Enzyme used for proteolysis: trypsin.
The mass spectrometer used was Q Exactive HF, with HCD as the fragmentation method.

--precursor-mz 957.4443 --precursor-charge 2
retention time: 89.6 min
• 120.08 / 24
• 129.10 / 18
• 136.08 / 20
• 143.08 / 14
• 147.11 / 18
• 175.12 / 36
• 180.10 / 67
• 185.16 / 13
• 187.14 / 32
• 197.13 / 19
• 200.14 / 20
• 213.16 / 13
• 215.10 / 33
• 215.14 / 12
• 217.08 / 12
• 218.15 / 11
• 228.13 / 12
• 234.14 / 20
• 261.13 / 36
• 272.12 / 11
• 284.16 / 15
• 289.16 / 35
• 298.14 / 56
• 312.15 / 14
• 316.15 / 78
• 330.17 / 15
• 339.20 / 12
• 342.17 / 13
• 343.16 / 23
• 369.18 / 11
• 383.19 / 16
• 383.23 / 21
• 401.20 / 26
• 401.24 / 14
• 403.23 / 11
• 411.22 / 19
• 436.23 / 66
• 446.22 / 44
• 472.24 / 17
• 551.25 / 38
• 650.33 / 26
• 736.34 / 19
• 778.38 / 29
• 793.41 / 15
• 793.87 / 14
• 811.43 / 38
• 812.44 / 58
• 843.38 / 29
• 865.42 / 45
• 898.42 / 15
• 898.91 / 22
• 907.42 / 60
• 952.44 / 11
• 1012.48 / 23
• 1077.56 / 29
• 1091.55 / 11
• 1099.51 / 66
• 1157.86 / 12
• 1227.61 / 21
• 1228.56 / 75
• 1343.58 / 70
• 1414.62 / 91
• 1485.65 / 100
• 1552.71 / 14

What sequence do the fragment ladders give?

For precursor m/z 957.4443 and charge 2+: neutral mass 1912.874 Da.

y ions: C-terminus first, starting mass water plus a proton (19.018):
y1 175.12: +156.10 = R
y? 289.16: +114.04 = perhaps N, or G + G
y? 436.23: +147.07 = F
y? 551.25: +115.02 = D
y? 650.33: +99.08 = V
y? 778.38: +128.05 = Q
y? 865.42: +87.04 = S
y? 1012.48: +147.06 = F
y? 1099.51: +87.03 = S
y? 1228.56: +129.05 = E
y? 1343.58: +115.02 = D
y? 1414.62: +71.04 = A
y? 1485.65: +71.03 = A
Interval from the last y ion to the full peptide (MH+): 428.23 = a gap, left open

In the b series, reading runs from the N-terminus and begins at a proton (1.007):
b2 215.10: +214.09 = tentatively D + V, order unknown
b3 316.15: +101.05 = T

Given the precursor mass, the b ion at 316.15 and the y ion at 1485.65 break bonds that are 113.09 apart: L/I

What the steps support is (214.09 Da)TLAADESFSQVDF(114.04 Da)R; they leave the rest open. I and L are not distinguished.

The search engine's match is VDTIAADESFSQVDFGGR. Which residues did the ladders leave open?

VD accounts for the 214.09 gap (calc. 214.095).
GG accounts for the 114.04 gap (calc. 114.043).
Calculated mass 1912.880 Da; observed 1912.874 Da.

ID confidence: 0.99
Annotated peaks: [(120.08, "immonium F"), (143.08, "internal AA"), (175.12, "y1"), (187.14, "internal TI-CO"), (197.13, "internal TI-H2O"), (200.14, "internal QV-CO"), (215.10, "b2"), (215.14, "internal TI"), (217.08, "internal DT"), (228.13, "internal QV"), (289.16, "y3"), (298.14, "b3-H2O"), (312.15, "internal DTI-H2O"), (316.15, "b3"), (330.17, "internal DTI"), (343.16, "internal QVD"), (401.20, "internal DTIA"), (411.22, "b4-H2O"), (436.23, "y4"), (551.25, "y5"), (650.33, "y6"), (778.38, "y7"), (865.42, "y8"), (898.91, "y17-H2O++"), (1012.48, "y9"), (1099.51, "y10"), (1228.56, "y11"), (1343.58, "y12"), (1414.62, "y13"), (1485.65, "y14")]